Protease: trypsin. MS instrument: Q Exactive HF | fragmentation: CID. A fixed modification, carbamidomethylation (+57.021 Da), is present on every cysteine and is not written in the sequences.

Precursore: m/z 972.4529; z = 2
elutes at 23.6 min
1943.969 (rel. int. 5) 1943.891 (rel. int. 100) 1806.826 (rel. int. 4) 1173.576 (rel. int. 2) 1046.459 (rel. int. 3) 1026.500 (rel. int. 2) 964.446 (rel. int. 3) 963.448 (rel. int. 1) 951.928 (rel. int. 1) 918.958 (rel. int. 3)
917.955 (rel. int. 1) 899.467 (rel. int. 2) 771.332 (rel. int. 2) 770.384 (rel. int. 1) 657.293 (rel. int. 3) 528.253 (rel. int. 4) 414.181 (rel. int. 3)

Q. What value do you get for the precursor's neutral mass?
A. The m/z less the proton mass (1.00728), all multiplied by 2, is 1942.891 Da.

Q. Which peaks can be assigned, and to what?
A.
prec 1943.891
y14 1806.826
y4 528.253
b3 414.181
y5 657.293
b8 1046.459
b6 771.332
y9 1173.576
y8 1026.500
y6 770.384
prec-H2O^2 963.448

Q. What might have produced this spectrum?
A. HFEDLEFQQLEHESR (confident)

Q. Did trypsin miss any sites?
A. No, none.

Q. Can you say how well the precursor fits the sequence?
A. Error +5.3 ppm vs. calculated m/z 972.4478.

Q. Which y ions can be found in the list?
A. y4, y5, y6, y8, y9 and y14.